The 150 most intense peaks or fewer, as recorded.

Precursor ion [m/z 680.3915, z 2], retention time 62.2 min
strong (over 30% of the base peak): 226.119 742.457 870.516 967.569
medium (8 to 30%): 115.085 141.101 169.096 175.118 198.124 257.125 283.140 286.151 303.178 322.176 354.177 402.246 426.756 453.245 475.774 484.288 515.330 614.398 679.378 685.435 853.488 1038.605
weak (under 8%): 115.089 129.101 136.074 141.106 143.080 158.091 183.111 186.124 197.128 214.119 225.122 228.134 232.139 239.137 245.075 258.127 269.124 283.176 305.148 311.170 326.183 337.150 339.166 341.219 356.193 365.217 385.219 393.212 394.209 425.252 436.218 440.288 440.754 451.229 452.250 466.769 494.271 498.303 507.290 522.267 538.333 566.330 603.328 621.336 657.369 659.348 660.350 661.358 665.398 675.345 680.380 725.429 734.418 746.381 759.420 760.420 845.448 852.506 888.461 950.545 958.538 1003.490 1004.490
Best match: [-17.0265]-QIPAPQGAVLVQR, 0.99
Modifications: cyclisation to pyroglutamate on the N-terminus
Elemental formula: C61H102N18O17
Monoisotopic mass: 1358.7670 Da
Precursor error: +1.0 ppm
Bonds covered: 11 of 12
From protein: Metastasis-suppressor KiSS-1 (KISS1, Q15726)
Protein positions: 93-105
Observed mass: 1358.768 Da
Residues whose order the peaks leave open: Q1-I2
Fragment assignments: 141.101 (internal PA-CO); 158.091 (y1-NH3); 169.096 (internal PA); 175.118 (y1); 197.128 (a2); 198.124 (internal PQ-CO); 225.122 (b2); 226.119 (internal PQ); 228.134 (internal VQ); 257.125 (internal QGA); 258.127 (internal QGA iso1); 283.140 (internal PQG); 286.151 (y2-NH3); 303.178 (y2); 305.148 (b3-NH3); 322.176 (b3); 341.219 (internal LVQ); 354.177 (internal APQG); 356.193 (internal QGAV); 365.217 (a4); 385.219 (y3-NH3); 393.212 (b4); 394.209 (internal PAPQ); 402.246 (y3); 440.288 (internal VLVQ); 451.229 (internal PAPQG); 453.245 (internal PQGAV); 475.774 (y9-NH3++); 484.288 (y9++); 498.303 (y4-NH3); 515.330 (y4); 522.267 (internal PAPQGA); 566.330 (internal PQGAVL); 614.398 (y5); 675.345 (b7); 685.435 (y6); 725.429 (y7-NH3); 742.457 (y7); 746.381 (b8); 845.448 (b9); 853.488 (y8-NH3); 870.516 (y8); 950.545 (y9-NH3); 958.538 (b10); 967.569 (y9); 1038.605 (y10)

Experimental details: Species sampled: Homo sapiens. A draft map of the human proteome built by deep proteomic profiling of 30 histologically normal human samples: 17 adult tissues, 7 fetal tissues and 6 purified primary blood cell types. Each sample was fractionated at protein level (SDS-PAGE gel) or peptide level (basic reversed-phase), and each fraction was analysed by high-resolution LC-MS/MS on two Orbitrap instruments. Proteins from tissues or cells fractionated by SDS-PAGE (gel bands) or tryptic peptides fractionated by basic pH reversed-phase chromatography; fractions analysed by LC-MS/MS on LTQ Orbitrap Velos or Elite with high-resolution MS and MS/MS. Proteolysis was carried out with trypsin. Ion dissociation was performed by HCD.